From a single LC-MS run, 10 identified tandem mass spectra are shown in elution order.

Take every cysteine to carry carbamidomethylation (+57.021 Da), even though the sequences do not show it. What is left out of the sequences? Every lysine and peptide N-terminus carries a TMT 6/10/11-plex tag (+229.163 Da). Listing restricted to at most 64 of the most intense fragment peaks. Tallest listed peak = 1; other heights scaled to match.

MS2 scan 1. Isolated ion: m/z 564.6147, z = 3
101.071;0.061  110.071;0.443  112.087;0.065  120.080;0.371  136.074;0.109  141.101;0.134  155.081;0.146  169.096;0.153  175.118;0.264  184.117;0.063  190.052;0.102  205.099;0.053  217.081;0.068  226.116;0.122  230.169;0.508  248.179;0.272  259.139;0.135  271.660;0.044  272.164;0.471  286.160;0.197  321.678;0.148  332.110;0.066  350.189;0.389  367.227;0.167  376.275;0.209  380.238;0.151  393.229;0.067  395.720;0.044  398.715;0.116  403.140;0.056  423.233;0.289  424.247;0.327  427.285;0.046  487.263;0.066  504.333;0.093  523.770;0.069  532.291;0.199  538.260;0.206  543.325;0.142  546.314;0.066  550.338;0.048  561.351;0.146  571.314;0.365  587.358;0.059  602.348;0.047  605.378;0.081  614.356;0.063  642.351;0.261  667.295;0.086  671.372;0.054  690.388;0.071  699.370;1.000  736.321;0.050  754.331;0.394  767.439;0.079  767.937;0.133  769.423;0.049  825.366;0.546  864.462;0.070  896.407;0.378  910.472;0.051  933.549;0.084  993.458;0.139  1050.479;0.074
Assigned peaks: y1 (175.118), y3 (423.233), y4 (538.260), y5 (667.295), y6 (754.331), y7 (825.366), y8 (896.407), y9 (993.458), y10 (1050.479), b1 (367.227), b1^2+ (184.117), b2 (424.247), b3 (571.314), b3^2+ (286.160), b4 (642.351), b4^2+ (321.678), b5 (699.370), b5^2+ (350.189), b6^2+ (398.715), y2-NH3 (259.139), y6-H2O (736.321), a3 (543.325), a4 (614.356), PA-CO internal (141.101), GP internal (155.081), PA internal (169.096), SE internal (217.081), AGP internal (226.116), ASED internal (403.140), Imm-H (110.071), Imm-R-NH3 (112.087), Imm-F (120.080), cleaved tag (230.169)
Likeliest peptide: HGFAGPAASEDFTR
Confidence in the match: 99%
Modifications: only the fixed ones; Formula: C72[13C]4H111N20[15N]O23; Calculated mass: 1690.8266 Da; Organism: Gallus gallus

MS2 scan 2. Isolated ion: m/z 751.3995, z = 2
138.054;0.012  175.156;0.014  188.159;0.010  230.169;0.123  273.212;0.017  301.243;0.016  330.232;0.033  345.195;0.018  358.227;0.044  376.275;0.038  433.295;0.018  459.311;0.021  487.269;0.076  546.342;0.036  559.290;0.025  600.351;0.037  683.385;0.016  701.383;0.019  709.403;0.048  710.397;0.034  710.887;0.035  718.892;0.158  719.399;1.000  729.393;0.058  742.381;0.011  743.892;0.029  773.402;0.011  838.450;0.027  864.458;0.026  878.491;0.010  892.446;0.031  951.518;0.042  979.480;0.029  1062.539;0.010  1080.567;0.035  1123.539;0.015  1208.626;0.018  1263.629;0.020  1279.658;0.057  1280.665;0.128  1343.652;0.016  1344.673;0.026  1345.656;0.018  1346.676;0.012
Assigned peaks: y1 (376.275), y4 (773.402), b1 (358.227), b2 (487.269), b3 (600.351), b4 (729.393), b6 (979.480), y2-CH4SO (459.311), y3-CH4SO (546.342), y4-CH4SO (709.403), y5-CH4SO (838.450), y7-CH4SO (1080.567), a1 (330.232), prec-CH4SO^2+ (719.399), cleaved tag (230.169)
Likeliest peptide: QELEYSM(ox)K
Confidence in the match: 90%
Modifications: oxidation on M7; Formula: C60[13C]8H110N12[15N]2O21S; Calculated mass: 1500.7900 Da

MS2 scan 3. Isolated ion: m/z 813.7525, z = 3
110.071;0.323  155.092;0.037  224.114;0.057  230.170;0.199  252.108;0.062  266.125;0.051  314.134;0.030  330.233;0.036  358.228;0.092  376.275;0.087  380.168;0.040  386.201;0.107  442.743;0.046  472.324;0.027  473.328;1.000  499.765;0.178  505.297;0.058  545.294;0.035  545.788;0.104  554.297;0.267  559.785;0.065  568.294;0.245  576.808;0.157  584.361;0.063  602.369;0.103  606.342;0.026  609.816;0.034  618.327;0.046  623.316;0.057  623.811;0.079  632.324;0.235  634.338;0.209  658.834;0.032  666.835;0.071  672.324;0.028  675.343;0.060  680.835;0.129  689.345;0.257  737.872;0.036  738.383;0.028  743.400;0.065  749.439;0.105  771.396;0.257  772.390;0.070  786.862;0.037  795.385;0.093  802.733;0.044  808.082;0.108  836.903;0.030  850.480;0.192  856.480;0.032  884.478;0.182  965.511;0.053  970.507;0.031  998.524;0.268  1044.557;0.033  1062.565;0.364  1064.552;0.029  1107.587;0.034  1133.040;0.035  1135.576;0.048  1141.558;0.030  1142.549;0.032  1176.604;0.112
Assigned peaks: y1 (376.275), y2 (473.328), y3 (602.369), y4 (749.439), y5 (850.480), y6 (965.511), y7 (1062.565), y8 (1176.604), b1 (358.228), b2 (505.297), b3 (634.338), b4 (771.396), b4^2+ (386.201), b5 (884.478), b5^2+ (442.743), b6 (998.524), b6^2+ (499.765), b7 (1135.576), b7^2+ (568.294), b8^2+ (632.324), b9^2+ (689.345), b10^2+ (737.872), b11^2+ (795.385), y3-H2O (584.361), y7-H2O (1044.557), b7-NH3^2+ (559.785), b8-H2O^2+ (623.316), b8-NH3^2+ (623.811), b9-NH3^2+ (680.835), b12-H2O^2+ (836.903), a1 (330.233), a3 (606.342), a4 (743.400), a5 (856.480), a7 (1107.587), prec-NH3^3+ (808.082), NH-CO internal (224.114), NH internal (252.108), HQ internal (266.125), PDT internal (314.134), NHQ internal (380.168), Imm-H (110.071), cleaved tag (230.170)
Likeliest peptide: QFEHLNHQNPDTFEPK
Confidence in the match: 99%
Modifications: only the fixed ones; Formula: C104[13C]8H165N27[15N]2O32; Calculated mass: 2438.2385 Da

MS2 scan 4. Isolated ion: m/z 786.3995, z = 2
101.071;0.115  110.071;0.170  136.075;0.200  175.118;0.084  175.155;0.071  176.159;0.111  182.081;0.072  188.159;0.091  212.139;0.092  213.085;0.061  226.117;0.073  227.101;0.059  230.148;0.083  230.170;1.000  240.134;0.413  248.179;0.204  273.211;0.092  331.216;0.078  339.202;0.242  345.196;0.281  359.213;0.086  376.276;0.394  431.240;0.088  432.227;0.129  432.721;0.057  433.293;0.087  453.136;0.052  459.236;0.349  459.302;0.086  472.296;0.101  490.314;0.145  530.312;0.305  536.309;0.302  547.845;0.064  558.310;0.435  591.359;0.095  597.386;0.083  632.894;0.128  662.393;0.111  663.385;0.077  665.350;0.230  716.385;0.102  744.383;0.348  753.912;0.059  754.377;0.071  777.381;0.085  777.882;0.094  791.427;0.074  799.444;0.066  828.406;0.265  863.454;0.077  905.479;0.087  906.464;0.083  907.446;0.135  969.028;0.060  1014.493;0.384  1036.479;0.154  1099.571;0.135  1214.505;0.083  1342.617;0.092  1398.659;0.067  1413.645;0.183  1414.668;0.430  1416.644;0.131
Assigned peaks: y1 (376.276), y2 (536.309), y3 (665.350), y4 (828.406), y5 (1014.493), b1 (345.196), b2 (459.236), b3 (558.310), b4 (744.383), b5 (907.446), b6 (1036.479), a2 (431.240), a3 (530.312), prec-H2O^2+ (777.381), prec-NH3^2+ (777.882), Imm-Y (136.075), cleaved tag (230.170)
Likeliest peptide: DNVWYECK
Confidence in the match: 99%
Modifications: only the fixed ones; Formula: C65[13C]8H108N14[15N]2O20S; Calculated mass: 1570.7856 Da

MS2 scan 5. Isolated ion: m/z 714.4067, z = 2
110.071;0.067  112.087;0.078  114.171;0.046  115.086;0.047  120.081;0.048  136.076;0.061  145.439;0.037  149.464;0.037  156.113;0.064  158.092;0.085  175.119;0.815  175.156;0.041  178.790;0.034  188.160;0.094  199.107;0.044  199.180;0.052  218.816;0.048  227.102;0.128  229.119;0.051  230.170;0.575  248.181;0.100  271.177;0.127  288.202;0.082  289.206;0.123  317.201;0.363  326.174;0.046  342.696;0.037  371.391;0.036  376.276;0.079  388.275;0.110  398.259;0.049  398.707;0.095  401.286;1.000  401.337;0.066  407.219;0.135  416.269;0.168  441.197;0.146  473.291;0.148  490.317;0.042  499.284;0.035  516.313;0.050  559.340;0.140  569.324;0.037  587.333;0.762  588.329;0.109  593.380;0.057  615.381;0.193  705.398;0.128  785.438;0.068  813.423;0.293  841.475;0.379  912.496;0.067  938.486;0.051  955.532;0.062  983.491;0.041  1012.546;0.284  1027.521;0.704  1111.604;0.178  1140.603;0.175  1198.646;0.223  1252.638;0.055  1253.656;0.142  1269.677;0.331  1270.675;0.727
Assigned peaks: y1 (175.119), y2 (288.202), y3 (401.286), y4 (516.313), y5 (615.381), y7 (841.475), y9 (1012.546), y10 (1111.604), b1 (317.201), b2 (416.269), b3 (473.291), b4 (587.333), b6 (813.423), b7 (912.496), b8 (1027.521), b9 (1140.603), y1-NH3 (158.092), y2-NH3 (271.177), y4-NH3 (499.284), y8-NH3 (938.486), b2-H2O (398.259), b4-H2O (569.324), a1 (289.206), a2 (388.275), a4 (559.340), a6 (785.438), prec-H2O^2+ (705.398), PE-CO internal (199.107), PE internal (227.102), EV internal (229.119), PEVD internal (441.197), Imm-R-NH3 (112.087), cleaved tag (230.170)
Likeliest peptide: SVGNPEVDLIR
Confidence in the match: 99%
Modifications: only the fixed ones; Formula: C59[13C]4H107N16[15N]O20; Calculated mass: 1426.7983 Da; Organism: Gallus gallus

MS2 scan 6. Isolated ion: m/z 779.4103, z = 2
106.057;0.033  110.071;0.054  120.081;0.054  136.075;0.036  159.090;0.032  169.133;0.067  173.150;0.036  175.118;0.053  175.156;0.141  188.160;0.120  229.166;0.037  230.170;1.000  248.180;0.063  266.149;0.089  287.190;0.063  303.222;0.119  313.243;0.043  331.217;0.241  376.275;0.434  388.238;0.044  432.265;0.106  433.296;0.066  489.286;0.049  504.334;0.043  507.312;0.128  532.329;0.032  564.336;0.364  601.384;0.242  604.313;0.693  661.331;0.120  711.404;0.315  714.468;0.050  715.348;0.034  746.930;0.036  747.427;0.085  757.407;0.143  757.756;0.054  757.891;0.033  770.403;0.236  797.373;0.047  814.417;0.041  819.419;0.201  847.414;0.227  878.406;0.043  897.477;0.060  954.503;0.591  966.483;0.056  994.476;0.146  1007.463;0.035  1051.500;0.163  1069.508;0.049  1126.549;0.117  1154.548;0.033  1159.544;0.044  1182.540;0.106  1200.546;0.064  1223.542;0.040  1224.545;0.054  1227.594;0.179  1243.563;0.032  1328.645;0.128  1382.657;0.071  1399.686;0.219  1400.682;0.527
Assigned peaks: y1 (376.275), y2 (507.312), y3 (564.336), y4 (711.404), y5 (897.477), y6 (954.503), y8 (1126.549), y9 (1227.594), b1 (331.217), b2 (432.265), b3 (489.286), b4 (604.313), b5 (661.331), b6 (847.414), b7 (994.476), b8 (1051.500), b9 (1182.540), a1 (303.222), a6 (819.419), a7 (966.483), a9 (1154.548), prec-H2O^2+ (770.403), Imm-F (120.081), Imm-W (159.090), cleaved tag (230.170)
Likeliest peptide: TTGDGWFGMK
Confidence in the match: 99%
Modifications: only the fixed ones; Formula: C65[13C]8H110N14[15N]2O19S; Calculated mass: 1556.8063 Da; Organism: Gallus gallus

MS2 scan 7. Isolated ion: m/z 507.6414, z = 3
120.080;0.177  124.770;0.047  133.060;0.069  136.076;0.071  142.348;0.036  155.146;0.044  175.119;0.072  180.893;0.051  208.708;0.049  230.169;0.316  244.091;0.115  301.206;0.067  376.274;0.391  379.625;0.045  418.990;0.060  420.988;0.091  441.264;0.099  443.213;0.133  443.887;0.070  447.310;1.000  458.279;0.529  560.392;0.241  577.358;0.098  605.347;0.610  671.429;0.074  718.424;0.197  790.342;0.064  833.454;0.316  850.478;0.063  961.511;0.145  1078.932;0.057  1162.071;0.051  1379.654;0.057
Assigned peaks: y1 (376.274), y2 (447.310), y3 (560.392), b2 (458.279), b3 (605.347), b4 (718.424), b5 (833.454), b6 (961.511), y4-NH3 (671.429), a3 (577.358), DQ internal (244.091), Imm-F (120.080), cleaved tag (230.169)
Likeliest peptide: LDFLDQLAK
Confidence in the match: 99%
Modifications: only the fixed ones; Formula: C65[13C]8H119N13[15N]2O19; Calculated mass: 1519.9016 Da

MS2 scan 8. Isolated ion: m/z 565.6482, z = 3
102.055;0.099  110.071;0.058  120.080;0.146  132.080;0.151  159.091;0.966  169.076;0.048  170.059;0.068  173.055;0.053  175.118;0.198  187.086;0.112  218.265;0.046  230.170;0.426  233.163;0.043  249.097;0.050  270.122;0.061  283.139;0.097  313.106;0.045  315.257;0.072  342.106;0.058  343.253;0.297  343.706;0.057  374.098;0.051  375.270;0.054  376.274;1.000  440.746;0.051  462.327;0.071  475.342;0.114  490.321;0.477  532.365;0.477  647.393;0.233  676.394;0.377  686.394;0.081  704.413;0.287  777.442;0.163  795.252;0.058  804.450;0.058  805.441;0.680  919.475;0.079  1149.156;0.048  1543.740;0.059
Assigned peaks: y1 (376.274), y2 (475.342), y3 (532.365), y4 (647.393), y5 (704.413), b1 (343.253), b2 (490.321), b3 (676.394), b4 (805.441), y5-H2O (686.394), y5-H2O^2+ (343.706), a1 (315.257), a2 (462.327), a4 (777.442), GD internal (173.055), Imm-E (102.055), Imm-F (120.080), Imm-W (159.091), cleaved tag (230.170)
Likeliest peptide: LFWEWGDGVK
Confidence in the match: 99%
Modifications: only the fixed ones; Formula: C77[13C]8H121N15[15N]2O19; Calculated mass: 1693.9234 Da; Organism: Gallus gallus

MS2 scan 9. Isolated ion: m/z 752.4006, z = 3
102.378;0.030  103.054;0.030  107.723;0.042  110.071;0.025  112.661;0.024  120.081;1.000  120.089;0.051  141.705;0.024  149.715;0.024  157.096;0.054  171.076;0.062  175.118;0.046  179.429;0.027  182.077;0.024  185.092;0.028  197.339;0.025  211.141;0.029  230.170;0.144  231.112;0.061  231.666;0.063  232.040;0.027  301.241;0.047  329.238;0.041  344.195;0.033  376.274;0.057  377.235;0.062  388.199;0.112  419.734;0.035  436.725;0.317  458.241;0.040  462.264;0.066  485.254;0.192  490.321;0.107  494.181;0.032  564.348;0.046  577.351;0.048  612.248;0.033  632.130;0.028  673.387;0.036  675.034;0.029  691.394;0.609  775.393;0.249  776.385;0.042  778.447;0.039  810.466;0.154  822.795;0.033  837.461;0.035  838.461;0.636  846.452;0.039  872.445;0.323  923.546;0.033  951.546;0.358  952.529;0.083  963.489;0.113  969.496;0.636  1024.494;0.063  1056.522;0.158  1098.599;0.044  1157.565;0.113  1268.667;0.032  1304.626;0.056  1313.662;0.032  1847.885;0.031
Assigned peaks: y1 (175.118), y4 (462.264), y7 (775.393), y7^2+ (388.199), y8 (872.445), y8^2+ (436.725), y9 (969.496), y9^2+ (485.254), y10 (1056.522), y11 (1157.565), y12 (1304.626), b1 (377.235), b2 (490.321), b3 (577.351), b4 (691.394), b5 (838.461), b6 (951.546), b7 (1098.599), b4-H2O (673.387), b9-H2O (1268.667), a5 (810.466), a6 (923.546), SP-CO internal (157.096), SP internal (185.092), Imm-F (120.081), cleaved tag (230.170)
Likeliest peptide: FISNFLFTSPPPSESTVR
Confidence in the match: 99%
Modifications: only the fixed ones; Formula: C102[13C]4H160N23[15N]O30; Calculated mass: 2254.1837 Da; Organism: Gallus gallus

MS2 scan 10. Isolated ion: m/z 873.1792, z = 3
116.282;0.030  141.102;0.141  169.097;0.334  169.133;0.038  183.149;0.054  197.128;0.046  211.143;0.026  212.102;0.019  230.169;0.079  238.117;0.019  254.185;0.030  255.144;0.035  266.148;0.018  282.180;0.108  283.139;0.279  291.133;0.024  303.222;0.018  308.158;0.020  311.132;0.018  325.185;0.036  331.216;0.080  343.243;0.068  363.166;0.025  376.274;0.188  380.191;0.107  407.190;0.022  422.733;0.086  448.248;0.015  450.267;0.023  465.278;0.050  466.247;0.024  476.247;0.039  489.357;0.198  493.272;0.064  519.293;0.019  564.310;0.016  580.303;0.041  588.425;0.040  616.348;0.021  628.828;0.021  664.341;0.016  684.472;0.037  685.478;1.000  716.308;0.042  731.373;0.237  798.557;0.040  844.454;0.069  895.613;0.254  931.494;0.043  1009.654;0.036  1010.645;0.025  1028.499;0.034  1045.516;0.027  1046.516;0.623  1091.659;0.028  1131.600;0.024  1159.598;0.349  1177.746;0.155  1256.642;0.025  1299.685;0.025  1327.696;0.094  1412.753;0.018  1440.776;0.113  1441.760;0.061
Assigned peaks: y1 (376.274), y2 (489.357), y3 (588.425), y4 (685.478), y4^2+ (343.243), y5 (798.557), y6 (895.613), y7 (1009.654), y9 (1177.746), b1 (331.216), b4 (616.348), b5 (731.373), b6 (844.454), b7 (931.494), b8 (1046.516), b9 (1159.598), b10 (1256.642), b11 (1327.696), b12 (1440.776), b8-H2O (1028.499), a1 (303.222), a9 (1131.600), a11 (1299.685), PA-CO internal (141.102), PA internal (169.097), PV-CO internal (169.133), IP-CO internal (183.149), PV internal (197.128), IP internal (211.143), NP internal (212.102), IPA internal (282.180), PAN internal (283.139), NPI internal (325.185), PANP internal (380.191), PALPA internal (450.267), PANPI internal (493.272), PALPAN internal (564.310), cleaved tag (230.169)
Likeliest peptide: TPSTDLSDIPALPANPIPVIK
Confidence in the match: 99%
Modifications: only the fixed ones; Formula: C114[13C]8H203N25[15N]2O35; Calculated mass: 2616.5144 Da; Organism: Gallus gallus

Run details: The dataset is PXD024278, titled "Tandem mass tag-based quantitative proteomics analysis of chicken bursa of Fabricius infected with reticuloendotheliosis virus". The sample was obtained from Gallus gallus. The study examines how reticuloendotheliosis virus infection changes the proteome of the chicken bursa of Fabricius over time. Uninfected control chickens were compared with chickens 7, 14, 21 and 28 days after intraperitoneal infection, three chickens per group, using TMT labelling with all groups pooled in each multiplexed set. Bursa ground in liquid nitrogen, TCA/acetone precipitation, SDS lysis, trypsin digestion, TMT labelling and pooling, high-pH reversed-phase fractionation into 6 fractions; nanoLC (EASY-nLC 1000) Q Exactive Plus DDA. Conditions of this sample: strain: specific-pathogen-free chicken; material: bursa of Fabricius; fraction: 8. The protease here was trypsin. Mass spectrometer: Q Exactive Plus. Fragmentation method: HCD.